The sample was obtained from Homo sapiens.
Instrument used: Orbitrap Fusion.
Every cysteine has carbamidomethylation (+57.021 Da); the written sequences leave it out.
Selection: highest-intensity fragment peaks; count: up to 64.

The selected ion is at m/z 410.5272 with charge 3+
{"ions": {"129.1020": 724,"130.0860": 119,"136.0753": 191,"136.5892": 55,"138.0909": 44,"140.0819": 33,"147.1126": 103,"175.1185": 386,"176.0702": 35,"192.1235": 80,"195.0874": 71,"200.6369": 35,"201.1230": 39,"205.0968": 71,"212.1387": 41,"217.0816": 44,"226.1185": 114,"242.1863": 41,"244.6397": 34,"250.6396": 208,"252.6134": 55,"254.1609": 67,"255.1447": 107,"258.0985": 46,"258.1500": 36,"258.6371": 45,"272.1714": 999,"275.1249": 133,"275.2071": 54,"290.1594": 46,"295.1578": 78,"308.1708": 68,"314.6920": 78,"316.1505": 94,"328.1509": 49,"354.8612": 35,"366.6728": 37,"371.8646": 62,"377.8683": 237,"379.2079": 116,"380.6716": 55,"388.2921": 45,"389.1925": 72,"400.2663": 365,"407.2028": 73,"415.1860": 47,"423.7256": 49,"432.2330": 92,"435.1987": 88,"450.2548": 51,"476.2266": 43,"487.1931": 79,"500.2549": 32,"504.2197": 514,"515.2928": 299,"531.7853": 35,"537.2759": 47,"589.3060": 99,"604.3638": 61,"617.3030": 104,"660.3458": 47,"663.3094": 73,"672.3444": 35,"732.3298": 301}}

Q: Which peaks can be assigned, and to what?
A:
y2	272.1714
b4-H3PO4	504.2197
y1	175.1185
y3	400.2663
b6-H3PO4	732.3298
y4	515.2928
parent-H3PO4³⁺	377.8683
imm. Y	136.0753
y2-NH3	255.1447
b5-H3PO4	617.3030
int YRD	435.1987
y3-NH3²⁺	192.1235
y5²⁺	314.6920
b3-H3PO4	389.1925
y2-H2O	254.1609
b4-H3PO4²⁺	252.6134
y2²⁺	136.5892
y7²⁺	450.2548
b6-H3PO4²⁺	366.6728
y4²⁺	258.1500
y8²⁺	531.7853
y3²⁺	200.6369
y8³⁺	354.8612

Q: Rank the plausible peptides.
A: S[+79.9663]YRDLDKPR, 0.99